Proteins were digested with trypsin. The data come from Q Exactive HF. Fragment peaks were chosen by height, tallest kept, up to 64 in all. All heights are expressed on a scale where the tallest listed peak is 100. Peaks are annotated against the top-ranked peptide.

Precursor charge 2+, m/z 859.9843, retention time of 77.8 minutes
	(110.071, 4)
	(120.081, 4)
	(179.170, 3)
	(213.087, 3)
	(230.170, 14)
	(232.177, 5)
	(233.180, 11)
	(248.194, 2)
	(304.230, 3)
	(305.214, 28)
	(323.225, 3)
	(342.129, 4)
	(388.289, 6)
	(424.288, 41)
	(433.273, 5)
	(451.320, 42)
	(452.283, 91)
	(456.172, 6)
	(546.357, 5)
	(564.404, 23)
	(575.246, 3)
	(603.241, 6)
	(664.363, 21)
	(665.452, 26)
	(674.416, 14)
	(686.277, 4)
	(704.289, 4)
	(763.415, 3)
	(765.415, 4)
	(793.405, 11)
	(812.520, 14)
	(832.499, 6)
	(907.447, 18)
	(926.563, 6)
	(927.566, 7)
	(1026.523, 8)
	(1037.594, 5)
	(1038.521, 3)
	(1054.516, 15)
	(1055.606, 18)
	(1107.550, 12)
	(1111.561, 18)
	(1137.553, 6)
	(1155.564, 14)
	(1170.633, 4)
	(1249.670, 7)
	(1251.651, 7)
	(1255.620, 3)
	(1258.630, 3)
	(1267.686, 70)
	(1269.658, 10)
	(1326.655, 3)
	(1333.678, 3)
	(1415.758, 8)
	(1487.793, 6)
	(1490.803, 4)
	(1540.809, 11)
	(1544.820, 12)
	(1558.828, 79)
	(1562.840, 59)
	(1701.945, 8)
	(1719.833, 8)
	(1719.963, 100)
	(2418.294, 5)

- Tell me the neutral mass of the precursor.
  It comes to 1717.954 Da, via (m/z − 1.00728) × 2.

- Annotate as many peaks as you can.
  120.081 is imm F | 213.087 is int PD | 305.214 is tag ion | 342.129 is int PDE | 424.288 is a1 | 451.320 is y1 | 452.283 is b1 | 456.172 is int PDEN | 564.404 is y2 | 603.241 is int PDENF | 664.363 is b3 | 665.452 is y3 | 704.289 is int PDENFT | 765.415 is a4 | 793.405 is b4 | 812.520 is y4 | 907.447 is b5 | 926.563 is y5 | 1026.523 is a6 | 1037.594 is y6-H2O | 1054.516 is b6 | 1055.606 is y6 | 1137.553 is b7-H2O | 1155.564 is b7 | 1170.633 is y7 | 1249.670 is y8-H2O | 1267.686 is y8

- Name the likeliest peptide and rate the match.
  [TMTpro]-FPDENFTLK[TMTpro]
Posterior probability: 99%